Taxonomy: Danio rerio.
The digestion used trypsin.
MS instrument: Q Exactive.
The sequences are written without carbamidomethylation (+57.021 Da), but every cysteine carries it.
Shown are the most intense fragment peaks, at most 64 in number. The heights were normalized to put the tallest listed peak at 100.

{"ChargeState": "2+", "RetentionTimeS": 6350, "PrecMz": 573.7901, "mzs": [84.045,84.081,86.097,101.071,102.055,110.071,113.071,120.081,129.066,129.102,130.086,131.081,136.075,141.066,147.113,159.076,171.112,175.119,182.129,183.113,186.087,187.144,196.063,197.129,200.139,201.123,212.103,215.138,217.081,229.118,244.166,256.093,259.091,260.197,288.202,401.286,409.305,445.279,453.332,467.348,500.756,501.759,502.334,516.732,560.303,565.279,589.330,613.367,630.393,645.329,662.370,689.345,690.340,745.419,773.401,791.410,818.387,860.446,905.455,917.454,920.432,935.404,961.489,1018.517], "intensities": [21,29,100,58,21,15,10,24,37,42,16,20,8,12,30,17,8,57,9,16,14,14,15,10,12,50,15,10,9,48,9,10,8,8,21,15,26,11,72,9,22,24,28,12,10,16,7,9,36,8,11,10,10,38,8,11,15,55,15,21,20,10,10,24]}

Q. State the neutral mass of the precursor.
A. Subtract 1.00728 from the m/z and multiply the result by 2: 1145.566 Da.

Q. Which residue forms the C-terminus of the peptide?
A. R, that is, arginine.

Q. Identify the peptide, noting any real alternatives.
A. GAGTDDQTLIR [99%]

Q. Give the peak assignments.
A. y1 (175.12), y2 (288.20), y3 (401.29), y4 (502.33), y5 (630.39), y6 (745.42), y7 (860.45), y8 (961.49), y9 (1018.52), b2 (129.07), b3 (186.09), y5-NH3 (613.37), y9-H2O++ (500.76), a2 (101.07), p-NH3++ (565.28), immonium Q-NH3 (84.05), immonium L/I (86.10)

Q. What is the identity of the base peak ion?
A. For m/z 86.097, the assignment is immonium L/I: the immonium ion of leucine or isoleucine.

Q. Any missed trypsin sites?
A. There are none.

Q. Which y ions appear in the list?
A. y1, y2, y3, y4, y5, y6, y7, y8 and y9.